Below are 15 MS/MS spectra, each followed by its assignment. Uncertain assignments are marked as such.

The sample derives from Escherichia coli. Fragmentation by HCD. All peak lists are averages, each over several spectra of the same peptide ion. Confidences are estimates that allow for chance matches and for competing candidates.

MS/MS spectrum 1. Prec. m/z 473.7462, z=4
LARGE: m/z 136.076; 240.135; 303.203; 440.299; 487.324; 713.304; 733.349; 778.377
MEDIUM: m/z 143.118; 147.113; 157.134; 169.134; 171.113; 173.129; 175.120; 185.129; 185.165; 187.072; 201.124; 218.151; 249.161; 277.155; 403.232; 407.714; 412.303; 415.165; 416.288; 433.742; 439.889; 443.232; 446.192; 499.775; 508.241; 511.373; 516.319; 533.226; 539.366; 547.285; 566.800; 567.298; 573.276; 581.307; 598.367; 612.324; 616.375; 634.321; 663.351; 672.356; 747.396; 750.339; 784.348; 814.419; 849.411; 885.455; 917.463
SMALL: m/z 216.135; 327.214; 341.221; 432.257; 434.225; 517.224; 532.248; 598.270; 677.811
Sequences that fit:
* RVALVPTM[Oxidation]GNLHDGHMK (prob. 0.60)
* RVALVPTMGNLHDGHM[Oxidation]K (prob. 0.25)
Peak assignments, assuming the first: y1 147.113; b3 327.214; a4 412.303; b8-18^2 433.742; b8-17^2 434.225; b4 440.299; a5 511.373; b5 539.366

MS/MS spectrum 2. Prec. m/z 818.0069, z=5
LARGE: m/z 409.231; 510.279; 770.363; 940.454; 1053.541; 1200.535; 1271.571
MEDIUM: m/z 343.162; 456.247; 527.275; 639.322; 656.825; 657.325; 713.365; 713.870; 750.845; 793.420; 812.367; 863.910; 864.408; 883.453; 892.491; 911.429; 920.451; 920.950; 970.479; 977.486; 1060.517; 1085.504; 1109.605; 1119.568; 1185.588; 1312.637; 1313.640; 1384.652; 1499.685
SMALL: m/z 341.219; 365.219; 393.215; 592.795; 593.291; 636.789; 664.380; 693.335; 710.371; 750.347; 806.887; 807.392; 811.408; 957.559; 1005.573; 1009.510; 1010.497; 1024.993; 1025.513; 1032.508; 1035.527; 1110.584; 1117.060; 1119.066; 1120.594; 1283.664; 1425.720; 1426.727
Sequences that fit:
* SLIAGHMTEIMQLLN[Deamidated]LDLADDSLMETPHRIAKMYVD (prob. 0.60)
Peak assignments: b10^2 527.275; b11^2 592.795; b11^2+i 593.291; b12^2 656.825; b12^2+i 657.325; b7 710.371; b13^2 713.365; b13^2+i 713.870; b8 811.408; b9 940.454; b10-18 1035.527; b10 1053.541; b12 1312.637; b12+i 1313.640; b13 1425.720; b13+i 1426.727

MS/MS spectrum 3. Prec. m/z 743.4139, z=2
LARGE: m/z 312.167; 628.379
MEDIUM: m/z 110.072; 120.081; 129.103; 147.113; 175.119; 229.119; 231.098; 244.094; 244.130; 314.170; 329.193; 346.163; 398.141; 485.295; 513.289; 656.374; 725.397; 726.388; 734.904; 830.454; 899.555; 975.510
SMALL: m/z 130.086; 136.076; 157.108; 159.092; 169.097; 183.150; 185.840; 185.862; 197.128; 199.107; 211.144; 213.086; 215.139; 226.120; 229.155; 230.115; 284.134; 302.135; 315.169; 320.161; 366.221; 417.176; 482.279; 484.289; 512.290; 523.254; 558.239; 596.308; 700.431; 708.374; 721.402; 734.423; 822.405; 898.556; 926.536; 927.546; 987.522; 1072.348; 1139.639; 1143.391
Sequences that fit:
* RLSIADVMTPGGIR (prob. 0.60)
Peak assignments: y1-18 157.108; y1 175.119; y5-17 482.279; a6 628.379; b6 656.374; parent-18^2 734.423; parent-17^2 734.904; y8 830.454; b9 987.522

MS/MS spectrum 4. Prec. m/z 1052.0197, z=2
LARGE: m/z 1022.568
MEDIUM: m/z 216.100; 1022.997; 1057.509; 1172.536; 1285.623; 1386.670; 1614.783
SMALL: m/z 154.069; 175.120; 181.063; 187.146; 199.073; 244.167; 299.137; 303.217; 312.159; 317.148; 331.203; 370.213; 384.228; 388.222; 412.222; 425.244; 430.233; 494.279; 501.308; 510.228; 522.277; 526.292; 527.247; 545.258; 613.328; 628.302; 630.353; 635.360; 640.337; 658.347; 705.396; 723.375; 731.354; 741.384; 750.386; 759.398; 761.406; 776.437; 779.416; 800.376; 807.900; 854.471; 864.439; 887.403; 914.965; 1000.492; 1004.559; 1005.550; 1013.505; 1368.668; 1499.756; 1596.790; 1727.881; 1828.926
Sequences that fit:
* SQTIDLTLDGLSC[Carbamidomethyl]GHCVKR (prob. 0.90)
Peak assignments: y1 175.120; b2-17 199.073; b2 216.100; b3-18 299.137; y2 303.217; b3 317.148; b4-18 412.222; b4 430.233; b5-18 527.247; b5 545.258; a6 630.353; b6-18 640.337; b6 658.347; b7-18 741.384; b7 759.398; b8-18 854.471; b13-18 1386.670

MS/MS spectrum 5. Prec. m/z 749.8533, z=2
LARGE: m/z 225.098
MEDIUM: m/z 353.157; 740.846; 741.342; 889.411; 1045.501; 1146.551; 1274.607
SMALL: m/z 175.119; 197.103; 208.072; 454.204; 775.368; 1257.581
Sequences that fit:
* SHQTGVNGENNSVR (prob. 0.90)
Peak assignments: y1 175.119; a2 197.103; b2 225.098; b3 353.157; b4 454.204; parent-18^2 740.846; parent-17^2 741.342; y7 775.368; y8 889.411; y10 1045.501; y11 1146.551; y12-17 1257.581; y12 1274.607

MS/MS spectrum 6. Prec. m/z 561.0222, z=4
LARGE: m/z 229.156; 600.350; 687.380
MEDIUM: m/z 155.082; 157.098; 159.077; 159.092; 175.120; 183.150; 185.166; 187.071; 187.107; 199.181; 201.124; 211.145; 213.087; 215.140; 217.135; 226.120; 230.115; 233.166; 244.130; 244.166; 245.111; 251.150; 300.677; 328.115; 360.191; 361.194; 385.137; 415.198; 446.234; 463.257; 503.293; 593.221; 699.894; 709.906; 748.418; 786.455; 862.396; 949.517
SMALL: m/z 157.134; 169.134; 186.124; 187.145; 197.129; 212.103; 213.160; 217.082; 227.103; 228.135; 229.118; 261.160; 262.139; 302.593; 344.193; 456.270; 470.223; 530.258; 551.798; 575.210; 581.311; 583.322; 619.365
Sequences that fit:
* SADSSYLAGPDDIYVSPSQIR (prob. 0.90)
Peak assignments: b2 159.077; y1 175.120; internal AGP 226.120; y5^2 300.677; internal PDD 328.115; y6^2 344.193; internal GPDD 385.137; internal IYVS 463.257; y4 503.293; y5-17 583.322; b6-18 593.221; y5 600.350; y6 687.380; y7 786.455; y8 949.517

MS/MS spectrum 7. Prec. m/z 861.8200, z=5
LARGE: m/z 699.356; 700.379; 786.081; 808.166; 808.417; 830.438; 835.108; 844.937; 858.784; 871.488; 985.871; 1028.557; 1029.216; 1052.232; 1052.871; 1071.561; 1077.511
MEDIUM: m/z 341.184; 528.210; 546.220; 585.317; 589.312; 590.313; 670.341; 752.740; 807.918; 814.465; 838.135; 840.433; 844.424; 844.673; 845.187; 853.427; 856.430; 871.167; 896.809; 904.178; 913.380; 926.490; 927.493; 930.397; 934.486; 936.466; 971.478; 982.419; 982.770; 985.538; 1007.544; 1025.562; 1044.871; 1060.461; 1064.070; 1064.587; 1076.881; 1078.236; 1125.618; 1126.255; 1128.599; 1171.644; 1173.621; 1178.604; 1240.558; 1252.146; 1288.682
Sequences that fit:
* SNNTEPTWFPDSQNLAFTSDQAGRPQVYKVNINGGAPQR (prob. 0.90)
Peak assignments: b5-18 528.210; b5 546.220; y6 585.317; y7 699.356; y22^3 786.081; y23^3 835.108; y38^5 844.424; y24^3 858.784; b8-17 913.380; y9 926.490; y17^2 927.493; b8 930.397; y26^3 934.486; y10 1025.562; b9-17 1060.461; y30^3 1076.881; y22^2 1178.604; y23^2 1252.146

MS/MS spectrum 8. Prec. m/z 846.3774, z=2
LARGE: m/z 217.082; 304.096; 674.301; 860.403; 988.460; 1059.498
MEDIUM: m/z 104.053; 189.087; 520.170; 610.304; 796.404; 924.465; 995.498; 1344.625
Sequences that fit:
* SEMGDLAQSVSHM[Oxidation]QR (prob. 0.99)
Peak assignments: imm(M) 104.053; a2 189.087; b2 217.082; internal MGD 304.096; b5 520.170; y5-64 610.304; y5 674.301; y7-64 796.404; y7 860.403; y8-64 924.465; y8 988.460; y9-64 995.498; y9 1059.498; y12 1344.625

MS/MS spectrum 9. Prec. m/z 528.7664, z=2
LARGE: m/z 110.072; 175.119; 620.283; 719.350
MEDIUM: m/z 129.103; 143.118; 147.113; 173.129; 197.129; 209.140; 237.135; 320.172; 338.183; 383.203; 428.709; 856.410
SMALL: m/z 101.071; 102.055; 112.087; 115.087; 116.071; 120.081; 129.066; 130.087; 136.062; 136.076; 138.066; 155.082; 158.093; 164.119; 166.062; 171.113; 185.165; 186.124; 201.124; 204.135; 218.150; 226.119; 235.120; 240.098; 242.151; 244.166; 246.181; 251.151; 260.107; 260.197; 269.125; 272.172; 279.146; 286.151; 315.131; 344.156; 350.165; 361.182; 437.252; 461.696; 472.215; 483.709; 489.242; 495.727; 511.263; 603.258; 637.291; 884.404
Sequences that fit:
* SIHVMQGER (prob. 0.99)
Peak assignments: imm(Q) 101.071; imm(E) 102.055; imm(H) 110.072; imm(R-17) 112.087; y1-17 158.093; a2 173.129; y1 175.119; b2 201.124; internal HV-28 209.140; internal HV 237.135; internal IH 251.151; internal MQ 260.107; y2-18 286.151; internal QGE 315.131; b3-18 320.172; b3 338.183; y3-17 344.156; y3 361.182; y7^2 428.709; b4 437.252; y4-17 472.215; y4 489.242; y5-17 603.258; y5 620.283; y6 719.350; y7 856.410

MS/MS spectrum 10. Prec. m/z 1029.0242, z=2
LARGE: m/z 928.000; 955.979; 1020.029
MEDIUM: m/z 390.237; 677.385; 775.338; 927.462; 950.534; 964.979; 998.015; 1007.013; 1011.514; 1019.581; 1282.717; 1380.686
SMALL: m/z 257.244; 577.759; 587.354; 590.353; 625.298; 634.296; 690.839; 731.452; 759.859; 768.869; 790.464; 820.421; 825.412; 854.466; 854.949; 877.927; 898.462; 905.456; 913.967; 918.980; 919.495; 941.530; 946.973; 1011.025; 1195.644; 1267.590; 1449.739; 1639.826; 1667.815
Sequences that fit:
* SDFPRGDHNQLISSIKDK (prob. 0.99)
Peak assignments: y3 390.237; b10^2 577.759; y5 590.353; b11-18^2 625.298; b11^2 634.296; y6 677.385; b12^2 690.839; b14-18^2 768.869; b7 775.338; y7 790.464; b15-18^2 825.412; y15^2 854.466; b16^2 898.462; y16-17^2 919.495; y16^2 928.000; b17-18^2 946.973; b17^2 955.979; parent-18^2 1020.029; b11 1267.590; y11 1282.717; b12 1380.686; a15 1639.826; b15 1667.815

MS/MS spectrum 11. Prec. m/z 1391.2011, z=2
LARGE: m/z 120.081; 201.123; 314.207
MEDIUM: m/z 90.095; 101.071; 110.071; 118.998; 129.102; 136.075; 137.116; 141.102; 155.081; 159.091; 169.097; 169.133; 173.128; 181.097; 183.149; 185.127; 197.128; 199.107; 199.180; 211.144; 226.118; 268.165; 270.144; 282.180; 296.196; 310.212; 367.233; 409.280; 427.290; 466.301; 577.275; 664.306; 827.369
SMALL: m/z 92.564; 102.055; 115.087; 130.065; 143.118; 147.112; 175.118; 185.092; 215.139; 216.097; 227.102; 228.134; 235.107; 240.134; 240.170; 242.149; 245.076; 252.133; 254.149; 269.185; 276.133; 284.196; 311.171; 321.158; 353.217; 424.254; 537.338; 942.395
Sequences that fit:
* SILILGAGPIVIGQAC[Carbamidomethyl]EFDYSGAQACK (prob. 0.90)
Peak assignments: imm(Q) 101.071; imm(E) 102.055; imm(F) 120.081; y1-18 129.102; imm(Y) 136.075; y1 147.112; a2 173.128; b2 201.123; internal SGA 216.097; internal AGP 226.118; internal LGA 242.149; internal GPI 268.165; internal ILG 284.196; b3-18 296.196; internal PIV 310.212; b3 314.207; y3 321.158; internal GPIV 367.233; b4-18 409.280; b4 427.290; y6 577.275; y7 664.306; y8 827.369; y9 942.395

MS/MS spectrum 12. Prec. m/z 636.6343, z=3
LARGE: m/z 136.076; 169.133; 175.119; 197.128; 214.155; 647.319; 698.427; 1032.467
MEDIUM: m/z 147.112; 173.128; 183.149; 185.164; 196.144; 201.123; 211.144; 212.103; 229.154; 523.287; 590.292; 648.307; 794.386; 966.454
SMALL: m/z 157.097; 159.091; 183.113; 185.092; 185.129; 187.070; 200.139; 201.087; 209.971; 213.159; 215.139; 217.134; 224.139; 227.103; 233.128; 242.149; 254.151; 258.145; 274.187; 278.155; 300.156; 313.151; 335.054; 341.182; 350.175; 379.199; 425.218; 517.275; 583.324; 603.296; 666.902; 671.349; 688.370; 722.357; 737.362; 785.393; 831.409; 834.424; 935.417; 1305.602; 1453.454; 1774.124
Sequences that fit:
* SPVGSLFYDFFGPN[Deamidated]TMK (prob. 0.99)
Peak assignments: imm(Y) 136.076; y1 147.112; a2 157.097; b2 185.092; y2 278.155; b4 341.182; y3 379.199; b6-18 523.287; y6 648.307; b7 688.370; b9 966.454

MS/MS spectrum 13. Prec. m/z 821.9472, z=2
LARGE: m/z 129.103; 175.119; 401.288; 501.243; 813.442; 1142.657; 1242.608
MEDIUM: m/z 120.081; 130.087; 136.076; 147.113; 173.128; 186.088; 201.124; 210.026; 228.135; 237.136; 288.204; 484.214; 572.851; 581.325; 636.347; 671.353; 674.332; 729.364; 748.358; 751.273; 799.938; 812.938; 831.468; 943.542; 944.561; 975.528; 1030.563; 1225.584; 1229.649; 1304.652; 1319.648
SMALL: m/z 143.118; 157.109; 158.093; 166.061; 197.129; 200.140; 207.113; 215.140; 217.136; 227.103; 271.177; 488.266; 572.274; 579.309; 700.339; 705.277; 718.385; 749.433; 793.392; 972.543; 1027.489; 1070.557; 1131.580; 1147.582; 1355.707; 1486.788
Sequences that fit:
* RGTADAVTQNLDIIR (prob. 0.99)
Peak assignments: y1-18 157.109; y1-17 158.093; y1 175.119; y2-17 271.177; y2 288.204; y3 401.288; b5-17 484.214; b5 501.243; b6 572.274; b7 671.353; parent-18^2 812.938; parent-17^2 813.442; y8 972.543; y10 1142.657; b12-17 1225.584; b12 1242.608; b13 1355.707; y14 1486.788

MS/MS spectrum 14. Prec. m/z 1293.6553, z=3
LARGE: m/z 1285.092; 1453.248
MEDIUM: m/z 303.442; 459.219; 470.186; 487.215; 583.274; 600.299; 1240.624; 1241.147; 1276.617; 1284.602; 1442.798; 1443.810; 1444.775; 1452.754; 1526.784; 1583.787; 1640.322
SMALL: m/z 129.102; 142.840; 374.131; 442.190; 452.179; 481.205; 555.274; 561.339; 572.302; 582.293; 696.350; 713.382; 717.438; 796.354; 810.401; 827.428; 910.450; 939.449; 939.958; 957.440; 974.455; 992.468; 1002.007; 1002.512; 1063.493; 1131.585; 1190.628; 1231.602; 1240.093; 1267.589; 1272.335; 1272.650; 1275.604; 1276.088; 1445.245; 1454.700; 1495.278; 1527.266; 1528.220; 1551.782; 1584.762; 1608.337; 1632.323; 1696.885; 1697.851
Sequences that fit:
* SGDNIILNM[Oxidation]PNNVTFDSSSATLKPAGAN[Deamidated]TLTGVAMVLK (prob. 0.65)
* SGDNIILNM[Oxidation]PN[Deamidated]NVTFDSSSATLKPAGANTLTGVAMVLK (prob. 0.10)
* SGDNIILNM[Oxidation]PNN[Deamidated]VTFDSSSATLKPAGANTLTGVAMVLK (prob. 0.10)
Peak assignments, assuming the first: y1-18 129.102; b4 374.131; a5 459.219; b5-17 470.186; b5 487.215; y5 561.339; a6 572.302; b6-18 582.293; b6-17 583.274; b6 600.299; b7-17 696.350; b7 713.382; y7 717.438; b8-17 810.401; b8 827.428; b9-17 957.440; b9 974.455; y24^2 1190.628; y25^2 1241.147; parent-64^3 1272.335; parent-64^3+i 1272.650; y15 1443.810; y29^2 1453.248; y30^2 1526.784; y30^2+i 1527.266; y31-64^2 1551.782; y31^2 1583.787; y32-64^2 1608.337; y32^2 1640.322; y33^2 1696.885

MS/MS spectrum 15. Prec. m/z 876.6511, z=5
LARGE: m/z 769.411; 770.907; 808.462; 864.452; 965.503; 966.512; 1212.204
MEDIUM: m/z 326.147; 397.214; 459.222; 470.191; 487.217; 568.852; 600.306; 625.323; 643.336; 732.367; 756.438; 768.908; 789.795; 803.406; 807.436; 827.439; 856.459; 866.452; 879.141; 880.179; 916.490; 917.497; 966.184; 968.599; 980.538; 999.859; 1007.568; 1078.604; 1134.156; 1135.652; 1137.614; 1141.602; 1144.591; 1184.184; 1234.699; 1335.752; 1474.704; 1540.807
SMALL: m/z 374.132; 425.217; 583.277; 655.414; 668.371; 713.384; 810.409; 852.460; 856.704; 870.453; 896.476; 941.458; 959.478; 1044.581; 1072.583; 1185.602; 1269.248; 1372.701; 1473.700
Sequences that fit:
* SGDNIILNMPNNVTFDSSSATLKPAGANTLTGVAMVLKEYPK (prob. 0.90)
Peak assignments: internal PNN 326.147; b4 374.132; internal PNNV 425.217; a5 459.222; b5-17 470.191; b5 487.217; b6-17 583.277; b6 600.306; y12^2 668.371; b7 713.384; b8-17 810.409; b8 827.439; y17^2 896.476; b9-17 941.458; y28^3 966.184; y28^3+i 966.512; y19^2 980.538; y29^3 999.859; y8 1007.568; y20^2 1044.581; y9 1078.604; y11 1234.699; y12 1335.752